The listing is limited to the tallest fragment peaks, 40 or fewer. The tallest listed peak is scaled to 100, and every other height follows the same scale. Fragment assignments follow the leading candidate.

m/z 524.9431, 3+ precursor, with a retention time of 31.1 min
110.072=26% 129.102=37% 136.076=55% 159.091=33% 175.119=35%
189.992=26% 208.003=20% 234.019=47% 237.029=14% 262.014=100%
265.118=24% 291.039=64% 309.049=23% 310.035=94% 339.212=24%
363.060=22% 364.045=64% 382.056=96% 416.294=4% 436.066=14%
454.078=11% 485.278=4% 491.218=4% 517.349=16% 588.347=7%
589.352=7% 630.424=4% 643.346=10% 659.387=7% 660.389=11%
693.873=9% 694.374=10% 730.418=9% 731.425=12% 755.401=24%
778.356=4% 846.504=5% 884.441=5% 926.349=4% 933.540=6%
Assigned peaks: 129.102 y1-H2O, 159.091 imm(W), 110.072 imm(H), 517.349 y4, 694.374 y12(2+) 13C, 643.346 y11(2+), 693.873 y12(2+), 933.540 y8, 846.504 y7, 416.294 y3, 926.349 b8-NH3, 630.424 y5
Candidates, best first:
  WTSQHSDTLTLRK (fairly high, 90%)
Chemical formula: C68H109N21O22
Backbone bonds with an ion: 7 of 12
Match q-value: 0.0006
Taxon: Mus musculus

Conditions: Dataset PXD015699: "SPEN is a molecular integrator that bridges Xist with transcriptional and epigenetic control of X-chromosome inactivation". The sample was prepared from Mus musculus. Recorded for this sample: material: nuclear extract; extract: GFP-trap immunoprecipitate. Proteolysis was carried out with trypsin. Instrument used: Q Exactive HF-X. Fragmentation used: HCD.